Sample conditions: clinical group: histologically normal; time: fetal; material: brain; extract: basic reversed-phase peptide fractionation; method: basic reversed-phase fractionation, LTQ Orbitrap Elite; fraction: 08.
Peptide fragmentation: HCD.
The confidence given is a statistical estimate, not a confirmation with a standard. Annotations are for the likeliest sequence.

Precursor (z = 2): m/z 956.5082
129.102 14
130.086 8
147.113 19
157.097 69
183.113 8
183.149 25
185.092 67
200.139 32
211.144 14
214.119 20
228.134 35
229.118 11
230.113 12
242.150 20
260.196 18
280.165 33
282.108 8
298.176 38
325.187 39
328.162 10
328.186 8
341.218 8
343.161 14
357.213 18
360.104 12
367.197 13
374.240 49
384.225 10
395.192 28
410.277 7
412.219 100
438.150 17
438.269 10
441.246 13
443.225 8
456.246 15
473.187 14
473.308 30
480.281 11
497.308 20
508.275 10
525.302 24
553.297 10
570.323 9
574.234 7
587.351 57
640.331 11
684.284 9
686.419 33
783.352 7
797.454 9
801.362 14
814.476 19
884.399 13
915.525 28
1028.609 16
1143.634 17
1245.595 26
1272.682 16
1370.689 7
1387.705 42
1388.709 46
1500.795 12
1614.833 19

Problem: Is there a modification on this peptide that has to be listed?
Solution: No, none to report.

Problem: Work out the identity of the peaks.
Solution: 147.113 (y1), 260.196 (y2), 374.240 (y3), 473.308 (y4), 587.351 (y5), 686.419 (y6), 814.476 (y7), 915.525 (y8), 1028.609 (y9), 1143.634 (y10), 1272.682 (y11), 1387.705 (y12), 1500.795 (y13), 1614.833 (y14), 185.092 (b2), 298.176 (b3), 412.219 (b4), 525.302 (b5), 640.331 (b6), 884.399 (b8), 129.102 (y1-H2O), 130.086 (y1-NH3), 357.213 (y3-NH3), 570.323 (y5-NH3), 797.454 (y7-NH3), 1370.689 (y12-NH3), 280.165 (b3-H2O), 395.192 (b4-NH3), 508.275 (b5-NH3), 157.097 (a2), 384.225 (a4), 497.308 (a5), 183.149 (int(PI-CO)), 200.139 (int(IN-CO)), 211.144 (int(PI)), 214.119 (int(VN)), 228.134 (int(IN)), 229.118 (int(ID)), 230.113 (int(TQ)), 325.187 (int(PIN)), 328.162 (int(NVN)), 341.218 (int(INI)), 343.161 (int(NID)), 360.104 (int(DED)), 438.269 (int(PINI)), 441.246 (int(QVNV)), 443.225 (int(TQVN)), 456.246 (int(INID)), 473.187 (int(IDED)), 553.297 (int(PINID)), 1388.709 (y12 isotope)

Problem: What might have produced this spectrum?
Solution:
1. SPINIDEDLTQVNVNLK [99%]

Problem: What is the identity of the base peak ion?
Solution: m/z 412.219 is b4: the first 4 residues (SPIN), charge 1+.

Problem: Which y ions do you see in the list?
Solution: y1, y2, y3, y4, y5, y6, y7, y8, y9, y10, y11, y12, y13 and y14.

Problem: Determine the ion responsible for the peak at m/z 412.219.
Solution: Peak at m/z 412.219, assigned b4: the first 4 residues (SPIN), charge 1+.